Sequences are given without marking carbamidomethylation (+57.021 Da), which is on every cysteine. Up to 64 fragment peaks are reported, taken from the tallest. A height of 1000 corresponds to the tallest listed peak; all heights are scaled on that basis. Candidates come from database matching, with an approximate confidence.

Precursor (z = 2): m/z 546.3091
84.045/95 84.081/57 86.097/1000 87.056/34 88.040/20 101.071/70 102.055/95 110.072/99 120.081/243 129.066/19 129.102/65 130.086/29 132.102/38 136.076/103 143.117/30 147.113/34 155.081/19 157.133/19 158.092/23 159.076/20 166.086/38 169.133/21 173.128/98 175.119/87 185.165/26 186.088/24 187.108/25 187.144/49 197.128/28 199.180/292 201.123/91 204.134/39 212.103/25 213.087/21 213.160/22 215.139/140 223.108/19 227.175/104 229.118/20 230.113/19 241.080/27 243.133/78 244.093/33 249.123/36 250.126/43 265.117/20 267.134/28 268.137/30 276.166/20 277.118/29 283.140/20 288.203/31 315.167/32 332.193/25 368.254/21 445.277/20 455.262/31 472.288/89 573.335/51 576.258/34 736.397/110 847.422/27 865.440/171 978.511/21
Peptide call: LLEYTPVTR (confidence 99%)
Theoretical neutral mass: 1090.6023 Da | Mass error: +1.3 ppm | Explained intensity: 64% | Cleavages seen: 6 of 8 | Neutral mass: 1090.604 Da | Order taken from the database: P6-V7
Peak annotations: imm E-H2O = 84.045, imm L/I = 86.097, imm E = 102.055, imm Y = 136.076, y1-NH3 = 158.092, internal PV-CO = 169.133, internal VT-CO = 173.128, y1 = 175.119, internal PV = 197.128, a2 = 199.180, internal VT = 201.123, internal LE-CO = 215.139, b2 = 227.175, internal LE = 243.133, internal YT = 265.117, y2 = 276.166, y4-NH3 = 455.262, y4 = 472.288, y5 = 573.335, y6 = 736.397, y7-H2O = 847.422, y7 = 865.440

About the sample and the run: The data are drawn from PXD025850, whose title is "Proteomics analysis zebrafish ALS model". The biological source of the sample is Danio rerio. Sample details: material: whole larvae; time: 6 days post fertilization. Enzyme used for proteolysis: trypsin. Instrument for these spectra: Q Exactive.